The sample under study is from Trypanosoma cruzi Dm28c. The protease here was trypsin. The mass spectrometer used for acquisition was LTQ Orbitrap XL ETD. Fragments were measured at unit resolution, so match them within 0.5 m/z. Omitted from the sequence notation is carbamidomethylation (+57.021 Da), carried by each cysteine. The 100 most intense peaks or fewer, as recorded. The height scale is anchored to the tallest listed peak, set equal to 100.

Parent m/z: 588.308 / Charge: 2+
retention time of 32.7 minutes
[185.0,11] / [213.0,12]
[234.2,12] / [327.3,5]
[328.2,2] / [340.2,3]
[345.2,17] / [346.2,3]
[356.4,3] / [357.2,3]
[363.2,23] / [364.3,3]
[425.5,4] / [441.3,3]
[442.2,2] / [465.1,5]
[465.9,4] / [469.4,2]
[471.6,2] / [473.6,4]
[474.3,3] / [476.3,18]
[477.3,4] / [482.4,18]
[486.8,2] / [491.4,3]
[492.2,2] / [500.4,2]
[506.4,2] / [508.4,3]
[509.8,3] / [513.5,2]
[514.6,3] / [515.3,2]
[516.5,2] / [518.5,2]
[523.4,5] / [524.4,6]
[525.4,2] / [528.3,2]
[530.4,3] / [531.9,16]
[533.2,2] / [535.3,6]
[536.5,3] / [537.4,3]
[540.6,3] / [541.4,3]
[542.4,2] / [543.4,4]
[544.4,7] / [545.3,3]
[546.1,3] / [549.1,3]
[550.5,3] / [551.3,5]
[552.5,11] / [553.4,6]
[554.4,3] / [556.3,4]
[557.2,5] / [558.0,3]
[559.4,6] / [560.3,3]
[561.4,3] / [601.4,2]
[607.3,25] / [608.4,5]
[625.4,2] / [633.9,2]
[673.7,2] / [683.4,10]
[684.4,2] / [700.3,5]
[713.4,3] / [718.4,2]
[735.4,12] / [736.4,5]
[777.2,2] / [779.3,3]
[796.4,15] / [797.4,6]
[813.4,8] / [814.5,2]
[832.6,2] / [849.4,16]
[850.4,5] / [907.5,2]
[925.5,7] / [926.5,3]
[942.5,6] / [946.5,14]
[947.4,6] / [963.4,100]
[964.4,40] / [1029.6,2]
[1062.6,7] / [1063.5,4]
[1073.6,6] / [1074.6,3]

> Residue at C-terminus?
That is lysine (K).

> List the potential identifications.
#1 IVNNQMIESK (confident, 99%)

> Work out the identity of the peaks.
234.2 is y2 | 363.2 is y3 | 476.3 is y4 | 607.3 is y5 | 735.4 is y6 | 849.4 is y7 | 963.4 is y8 | 482.4 is y8^2 | 1062.6 is y9 | 531.9 is y9^2 | 213.0 is b2 | 327.3 is b3 | 441.3 is b4 | 700.3 is b6 | 813.4 is b7 | 942.5 is b8 | 1029.6 is b9 | 345.2 is y3-H2O | 946.5 is y8-NH3 | 551.3 is b5-H2O | 683.4 is b6-NH3 | 796.4 is b7-NH3 | 925.5 is b8-NH3 | 364.3 is y3 iso1 | 477.3 is y4 iso1 | 608.4 is y5 iso1 | 684.4 is b6-NH3 iso1 | 736.4 is y6 iso1 | 797.4 is b7-NH3 iso1 | 814.5 is b7 iso1 | 850.4 is y7 iso1 | 926.5 is b8-NH3 iso1 | 947.4 is y8-NH3 iso1 | 964.4 is y8 iso1 | 1063.5 is y9 iso1

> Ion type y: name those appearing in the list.
y2, y3, y4, y5, y6, y7, y8 and y9.

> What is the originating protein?
60S ribosomal protein L7 (TCDM_01378, V5DR72), residues 163 to 172.

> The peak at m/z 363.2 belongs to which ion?
The ion y3 accounts for m/z 363.2: the last 3 residues (ESK), charge 1+.

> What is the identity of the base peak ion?
The ion at m/z 963.4 is y8, corresponding to the last 8 residues (NNQMIESK), charge 1+.